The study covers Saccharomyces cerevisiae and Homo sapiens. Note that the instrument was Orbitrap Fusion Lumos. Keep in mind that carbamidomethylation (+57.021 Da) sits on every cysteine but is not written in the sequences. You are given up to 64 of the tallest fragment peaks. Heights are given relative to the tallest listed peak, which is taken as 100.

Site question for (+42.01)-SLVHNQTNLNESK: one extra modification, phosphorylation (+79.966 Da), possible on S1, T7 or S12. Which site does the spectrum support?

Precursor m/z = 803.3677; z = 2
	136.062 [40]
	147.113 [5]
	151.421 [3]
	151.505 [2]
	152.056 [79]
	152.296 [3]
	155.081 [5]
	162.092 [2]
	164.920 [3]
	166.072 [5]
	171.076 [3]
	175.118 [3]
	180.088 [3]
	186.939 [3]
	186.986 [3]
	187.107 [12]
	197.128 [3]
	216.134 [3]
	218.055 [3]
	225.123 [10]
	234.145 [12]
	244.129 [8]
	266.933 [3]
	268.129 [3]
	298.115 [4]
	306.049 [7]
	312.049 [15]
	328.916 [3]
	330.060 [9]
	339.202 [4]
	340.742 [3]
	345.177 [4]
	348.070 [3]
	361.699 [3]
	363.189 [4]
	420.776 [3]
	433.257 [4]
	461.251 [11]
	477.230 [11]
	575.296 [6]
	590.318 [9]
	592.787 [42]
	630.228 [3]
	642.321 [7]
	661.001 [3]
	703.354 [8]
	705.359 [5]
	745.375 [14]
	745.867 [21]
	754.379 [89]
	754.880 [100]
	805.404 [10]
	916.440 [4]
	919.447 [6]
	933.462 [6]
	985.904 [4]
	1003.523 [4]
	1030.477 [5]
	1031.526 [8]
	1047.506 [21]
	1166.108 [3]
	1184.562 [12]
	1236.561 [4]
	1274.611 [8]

Agreement with y_10++ at 592.787, y_9 at 1047.506 and y_10 at 1184.562 is found for S1 but not for T7. When tested against y_10++ at 592.787, y_9 at 1047.506 and y_10 at 1184.562, the placement at S1 holds and the placement at S12 does not. (+42.01)-S(+79.97)LVHNQTNLNESK, with S1 as the site.

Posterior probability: 0.99
Explained peaks: 147.113 y_1, 216.134 y_2-H2O, 225.123 b_2-H3PO4, 234.145 y_2, 345.177 y_3-H2O, 363.189 y_3, 461.251 b_4-H3PO4, 477.230 y_4, 575.296 b_5-H3PO4, 590.318 y_5, 592.787 y_10++, 642.321 y_11++, 703.354 b_6-H3PO4, 754.379 precursor-H3PO4++, 754.880 precursor-H3PO4++ isotope, 805.404 y_7, 916.440 y_8-NH3, 933.462 y_8, 1030.477 y_9-NH3, 1031.526 b_9-H3PO4, 1047.506 y_9, 1184.562 y_10, 1274.611 b_11-H3PO4